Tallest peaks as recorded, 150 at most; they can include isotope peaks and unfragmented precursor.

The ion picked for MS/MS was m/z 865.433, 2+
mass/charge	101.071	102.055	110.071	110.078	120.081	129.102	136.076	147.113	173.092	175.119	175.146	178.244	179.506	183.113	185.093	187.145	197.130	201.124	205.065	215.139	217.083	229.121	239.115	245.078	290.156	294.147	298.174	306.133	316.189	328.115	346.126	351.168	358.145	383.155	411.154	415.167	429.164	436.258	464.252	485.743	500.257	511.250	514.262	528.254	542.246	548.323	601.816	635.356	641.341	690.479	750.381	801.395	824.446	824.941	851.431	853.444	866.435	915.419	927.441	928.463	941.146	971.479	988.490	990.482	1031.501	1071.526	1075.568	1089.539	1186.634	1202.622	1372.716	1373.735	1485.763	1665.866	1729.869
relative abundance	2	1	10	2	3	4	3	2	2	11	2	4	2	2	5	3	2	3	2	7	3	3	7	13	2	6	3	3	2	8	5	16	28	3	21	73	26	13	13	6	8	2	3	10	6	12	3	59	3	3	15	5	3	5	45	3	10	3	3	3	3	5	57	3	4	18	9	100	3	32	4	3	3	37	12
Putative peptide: (pyro)-QVM(ox)GLITHTDSPYIR
Probability: 99%
Modifications: cyclisation to pyroglutamate on the N-terminus and oxidation on M3 | Monoisotopic mass: 1728.8505 Da | Cleavages seen: 10 of 14 | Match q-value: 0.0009 | Species: Homo sapiens | Precursor neutral mass: 1728.851 Da | Residues the ladder does not order: Q1-M3, P12-I14
Fragment assignments: 101.071 imm Q, 110.071 imm H, 136.076 imm Y, 175.119 y1, 183.113 a2, 185.093 SP internal, 187.145 IT-CO internal, 197.130 IT-H2O internal, 205.065 M(ox)G internal, 215.139 IT internal, 217.083 TD internal, 239.115 TH internal, 294.147 b3-CH4SO, 351.168 b4-CH4SO, 358.145 b3, 415.167 b4, 464.252 b5-CH4SO, 485.743 y8-H2O(2+), 500.257 a5, 528.254 b5, 548.323 y4, 601.816 y10(2+), 635.356 y5, 641.341 b6, 750.381 y6, 851.431 y7, 988.490 y8, 1071.526 y9-H2O, 1089.539 y9, 1202.622 y10, 1729.869 prec

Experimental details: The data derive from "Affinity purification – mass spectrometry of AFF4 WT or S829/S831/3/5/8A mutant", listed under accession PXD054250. The sample comes from Homo sapiens. Sample conditions: strain: HEK293T; material: cells; treatment: insulin; dose: 100 nM; time: 30 min; extract: anti-FLAG immunoprecipitation. Protease used: trypsin. The peptides were measured on Orbitrap Fusion Lumos. These are deconvoluted peaks, so an ion of higher charge, the precursor included, can appear at its 1+ m/z.